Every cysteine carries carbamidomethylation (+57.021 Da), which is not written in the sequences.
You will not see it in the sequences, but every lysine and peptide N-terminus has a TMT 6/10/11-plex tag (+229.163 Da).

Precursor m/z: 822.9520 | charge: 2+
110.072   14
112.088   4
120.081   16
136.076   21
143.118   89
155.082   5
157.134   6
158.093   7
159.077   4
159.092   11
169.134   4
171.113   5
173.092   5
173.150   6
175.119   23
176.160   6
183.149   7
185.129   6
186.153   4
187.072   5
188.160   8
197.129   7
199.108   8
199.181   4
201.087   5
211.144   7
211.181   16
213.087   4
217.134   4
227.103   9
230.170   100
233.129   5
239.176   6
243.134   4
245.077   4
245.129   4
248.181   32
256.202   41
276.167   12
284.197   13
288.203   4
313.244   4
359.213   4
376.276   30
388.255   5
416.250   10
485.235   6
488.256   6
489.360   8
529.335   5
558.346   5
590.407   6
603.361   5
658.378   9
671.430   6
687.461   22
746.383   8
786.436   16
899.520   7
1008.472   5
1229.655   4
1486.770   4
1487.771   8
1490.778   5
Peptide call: WLEQIPFPETR
Est. probability: 99%
Calculated mass: 1643.8874 Da | Mass error: +1.2 ppm | Explained intensity: 33%
Peak assignments:
- y1+, 175.119
- y2+, 276.167
- y6+, 746.383
- y10+, 1229.655
- b1+, 416.250
- b2+, 529.335
- b3+, 658.378
- b4+, 786.436
- b5+, 899.520
- y1-NH3+, 158.093
- y4-NH3+, 485.235
- a1+, 388.255
- immonium R-NH3, 112.088
- immonium F, 120.081
- immonium W, 159.092
- tag ion, 230.170

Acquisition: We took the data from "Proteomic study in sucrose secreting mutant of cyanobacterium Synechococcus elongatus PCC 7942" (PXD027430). Species: Synechococcus elongatus PCC 7942 = FACHB-805. The sample: strain: PCC 7942. The digesting enzyme was trypsin. Analysis was carried out on Q Exactive HF.